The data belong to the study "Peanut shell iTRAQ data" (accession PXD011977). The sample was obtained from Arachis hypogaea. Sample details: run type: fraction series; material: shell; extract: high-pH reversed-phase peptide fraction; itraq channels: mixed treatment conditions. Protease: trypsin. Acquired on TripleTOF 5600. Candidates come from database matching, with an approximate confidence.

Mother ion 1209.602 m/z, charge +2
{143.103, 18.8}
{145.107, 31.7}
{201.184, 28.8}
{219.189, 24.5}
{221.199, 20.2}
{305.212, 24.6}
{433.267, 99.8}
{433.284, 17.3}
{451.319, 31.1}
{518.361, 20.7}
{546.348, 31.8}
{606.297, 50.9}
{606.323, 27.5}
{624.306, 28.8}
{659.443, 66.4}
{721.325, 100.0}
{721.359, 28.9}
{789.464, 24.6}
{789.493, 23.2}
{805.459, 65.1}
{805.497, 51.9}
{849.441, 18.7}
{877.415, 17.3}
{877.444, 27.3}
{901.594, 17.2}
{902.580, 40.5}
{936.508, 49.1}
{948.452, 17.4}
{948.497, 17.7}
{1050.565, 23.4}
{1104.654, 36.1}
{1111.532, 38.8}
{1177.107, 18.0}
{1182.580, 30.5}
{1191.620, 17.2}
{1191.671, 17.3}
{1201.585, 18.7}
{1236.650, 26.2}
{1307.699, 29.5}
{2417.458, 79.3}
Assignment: (itraq8)-EGDN(deam)GVAYAWNMPEQK(itraq8)
Match probability: 0.99
Calculated mass: 2417.1783 Da
Matched intensity: 36%
Backbone bonds with an ion: 10 of 15
Protein match: Phospholipase A-2-activating protein (Ahy_B03g068150, A0A445A8S8)
Species: Arachis hypogaea
Order taken from the database: E1-D3, G5-V6, P13-Q15
Marked peaks: 305.212 [tag ion], 451.319 [y1], 606.297 [b3], 721.325 [b4], 805.459 [y4], 849.441 [y12 2+], 877.415 [b6], 936.508 [y5], 948.452 [b7], 1050.565 [y6], 1111.532 [b8], 1182.580 [b9], 1236.650 [y7]